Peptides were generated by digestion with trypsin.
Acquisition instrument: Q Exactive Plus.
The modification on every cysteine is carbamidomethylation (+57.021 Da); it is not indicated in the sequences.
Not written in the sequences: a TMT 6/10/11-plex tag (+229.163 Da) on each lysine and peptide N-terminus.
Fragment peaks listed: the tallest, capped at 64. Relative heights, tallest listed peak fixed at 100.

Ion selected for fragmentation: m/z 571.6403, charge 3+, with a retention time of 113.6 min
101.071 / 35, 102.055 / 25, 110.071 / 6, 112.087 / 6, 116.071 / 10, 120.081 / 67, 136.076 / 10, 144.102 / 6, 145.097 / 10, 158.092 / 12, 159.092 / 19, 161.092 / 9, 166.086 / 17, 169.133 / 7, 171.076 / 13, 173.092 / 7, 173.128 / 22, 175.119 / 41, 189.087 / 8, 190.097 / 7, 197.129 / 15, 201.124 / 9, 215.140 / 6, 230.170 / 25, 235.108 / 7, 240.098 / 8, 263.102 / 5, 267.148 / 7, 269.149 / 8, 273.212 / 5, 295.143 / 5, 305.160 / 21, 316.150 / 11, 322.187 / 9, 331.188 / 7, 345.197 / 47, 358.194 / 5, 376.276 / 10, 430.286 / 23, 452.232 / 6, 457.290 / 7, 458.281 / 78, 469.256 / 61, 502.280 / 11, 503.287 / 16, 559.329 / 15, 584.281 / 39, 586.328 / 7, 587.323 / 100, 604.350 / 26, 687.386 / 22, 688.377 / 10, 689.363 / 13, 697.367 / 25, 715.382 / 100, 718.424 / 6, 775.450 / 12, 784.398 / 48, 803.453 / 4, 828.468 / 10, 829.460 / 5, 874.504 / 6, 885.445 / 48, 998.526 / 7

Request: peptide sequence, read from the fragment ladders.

Precursor: m/z 571.6403; charge: 3+; neutral mass: 1711.899 Da.

The y series goes from the C-terminus, and its starting value is water plus a proton (19.018):
y1 175.119: +156.101 = R
y2 322.187: +147.068 = F
y3 469.256: +147.069 = F
y4 584.281: +115.025 = D
y5 697.367: +113.086 = L/I
y6 784.398: +87.031 = S
y7 885.445: +101.047 = T
y8 998.526: +113.081 = L/I
MH+ - last y ion: 714.38 = a stretch that the mass alone does not identify

b ions in order from the N-terminus, measured from a proton (1.007):
b1 345.197: +344.190 = D with the terminal +229.16
b2 458.281: +113.084 = L/I
b3 587.323: +129.042 = E
b4 715.382: +128.059 = Q
b5 828.468: +113.086 = L/I

The matching sequence is DIEQLTSLDFFR, which has a calculated mass of 1711.898 Da. The steps do not tell L from I, so the letters chosen there are not shown by the ladders.

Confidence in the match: 99%
Explained peaks: 175.119 is y1 +R; 322.187 is y2 +F; 469.256 is y3 +F; 584.281 is y4 +D; 697.367 is y5 +L; 784.398 is y6 +S; 885.445 is y7 +T; 998.526 is y8 +L; 345.197 is b1 +D; 458.281 is b2 +I; 587.323 is b3 +E; 715.382 is b4 +Q; 828.468 is b5 +L; 158.092 is y1-NH3; 305.160 is y2-NH3; 452.232 is y3-NH3; 430.286 is a2; 559.329 is a3; 687.386 is a4; 161.092 is int(TS-CO); 171.076 is int(TS-H2O); 173.128 is int(SL-CO); 189.087 is int(TS); 197.129 is int(LT-H2O); 201.124 is int(SL); 215.140 is int(LT); 235.108 is int(DF-CO); 263.102 is int(DF); 267.148 is int(FF-CO); 295.143 is int(FF); 316.150 is int(SLD); 101.071 is immonium Q; 102.055 is immonium E; 112.087 is immonium R-NH3; 120.081 is immonium F; 230.170 is whole tag